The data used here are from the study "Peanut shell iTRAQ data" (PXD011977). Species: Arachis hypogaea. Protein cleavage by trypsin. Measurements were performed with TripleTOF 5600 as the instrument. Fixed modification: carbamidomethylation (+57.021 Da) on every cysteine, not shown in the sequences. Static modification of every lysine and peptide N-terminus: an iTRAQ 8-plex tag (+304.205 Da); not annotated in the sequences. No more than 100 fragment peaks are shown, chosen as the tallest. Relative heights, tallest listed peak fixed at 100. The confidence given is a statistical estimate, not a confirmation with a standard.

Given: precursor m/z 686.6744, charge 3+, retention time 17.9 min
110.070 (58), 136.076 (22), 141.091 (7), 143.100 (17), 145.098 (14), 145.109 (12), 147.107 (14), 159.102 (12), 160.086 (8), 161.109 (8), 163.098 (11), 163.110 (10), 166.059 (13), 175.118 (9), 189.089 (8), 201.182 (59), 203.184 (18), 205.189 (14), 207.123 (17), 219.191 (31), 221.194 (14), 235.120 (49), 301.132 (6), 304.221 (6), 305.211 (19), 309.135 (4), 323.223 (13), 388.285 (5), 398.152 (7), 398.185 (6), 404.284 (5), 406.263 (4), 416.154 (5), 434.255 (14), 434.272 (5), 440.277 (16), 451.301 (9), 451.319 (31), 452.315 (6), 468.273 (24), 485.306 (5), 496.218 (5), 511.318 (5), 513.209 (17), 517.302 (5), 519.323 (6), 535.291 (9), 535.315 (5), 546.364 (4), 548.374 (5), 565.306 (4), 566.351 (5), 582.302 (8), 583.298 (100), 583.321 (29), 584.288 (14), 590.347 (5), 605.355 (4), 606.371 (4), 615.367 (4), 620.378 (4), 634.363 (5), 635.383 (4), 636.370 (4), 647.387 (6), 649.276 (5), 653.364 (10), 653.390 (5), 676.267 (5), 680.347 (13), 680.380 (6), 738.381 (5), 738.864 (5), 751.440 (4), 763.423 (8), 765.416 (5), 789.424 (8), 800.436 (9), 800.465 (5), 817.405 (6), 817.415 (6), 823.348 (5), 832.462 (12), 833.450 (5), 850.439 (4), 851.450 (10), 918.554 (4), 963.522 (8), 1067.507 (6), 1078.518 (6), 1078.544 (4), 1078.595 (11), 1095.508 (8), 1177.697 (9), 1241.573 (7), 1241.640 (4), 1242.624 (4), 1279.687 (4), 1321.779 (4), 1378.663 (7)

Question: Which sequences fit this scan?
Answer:
1. YDPHYDYFSDK - secure, 99%

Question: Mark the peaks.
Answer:
imm. H 110.070
imm. Y 136.076
cleaved tag 305.211
int PHY 398.185
a1 440.277
y1 451.319
b1 468.273
int DPHY 513.209
y2 566.351
b2 583.298
y3 653.390
b3 680.347
a4 789.424
y4 800.436
b4 817.415
int PHYDYF 823.348
y5 963.522
a6 1067.507
y6 1078.544
b6 1095.508
y8 1378.663